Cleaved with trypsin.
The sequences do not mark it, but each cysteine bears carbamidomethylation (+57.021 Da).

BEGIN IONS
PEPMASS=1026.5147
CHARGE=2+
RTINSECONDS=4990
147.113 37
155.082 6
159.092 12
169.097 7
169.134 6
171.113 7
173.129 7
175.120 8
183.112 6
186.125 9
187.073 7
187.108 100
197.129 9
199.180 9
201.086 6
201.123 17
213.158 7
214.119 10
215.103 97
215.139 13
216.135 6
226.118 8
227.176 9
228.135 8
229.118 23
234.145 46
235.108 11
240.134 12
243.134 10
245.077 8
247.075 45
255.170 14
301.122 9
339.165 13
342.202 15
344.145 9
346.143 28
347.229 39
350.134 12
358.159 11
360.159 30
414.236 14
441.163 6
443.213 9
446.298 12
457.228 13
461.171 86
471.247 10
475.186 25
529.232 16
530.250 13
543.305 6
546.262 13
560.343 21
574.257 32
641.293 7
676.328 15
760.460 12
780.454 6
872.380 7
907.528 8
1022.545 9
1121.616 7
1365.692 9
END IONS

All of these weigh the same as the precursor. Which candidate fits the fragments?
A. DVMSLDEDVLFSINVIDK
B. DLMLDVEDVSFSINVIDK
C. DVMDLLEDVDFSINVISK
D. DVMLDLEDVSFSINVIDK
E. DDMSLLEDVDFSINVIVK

Answer: C

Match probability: 99%
Peak assignments:
* 187.108 = a2+
* 215.103 = b2+
* 461.171 = b4+
* 234.145 = y2+
* 247.075 = internal-MD
* 347.229 = y3+
* 147.113 = y1+
* 574.257 = b5+
* 360.159 = internal-MDL
* 346.143 = b3+
* 229.118 = internal-DL
* 560.343 = y5+
* 201.123 = internal-SI
* 342.202 = internal-DLL
* 414.236 = internal-SINV
* 457.228 = internal-LEDV
* 546.262 = a5+
* 215.139 = internal-LE-CO
* 760.460 = y7+
* 446.298 = y4+
* 350.134 = internal-DFS
* 235.108 = internal-FS
* 358.159 = internal-LED
* 243.134 = internal-LE
* 214.119 = internal-NV
* 471.247 = internal-DLLE
* 227.176 = internal-LL
* 199.180 = internal-LL-CO
* 1022.545 = y9+
* 344.145 = internal-EDV
* 1365.692 = y12+
* 186.125 = internal-NV-CO
* 245.077 = internal-ED
* 228.135 = internal-IN
* 907.528 = y8+
* 213.158 = internal-VI
* 173.129 = internal-SI-CO
* 1121.616 = y10+
* 216.135 = y2-H2O+
* 183.112 = internal-SI-H2O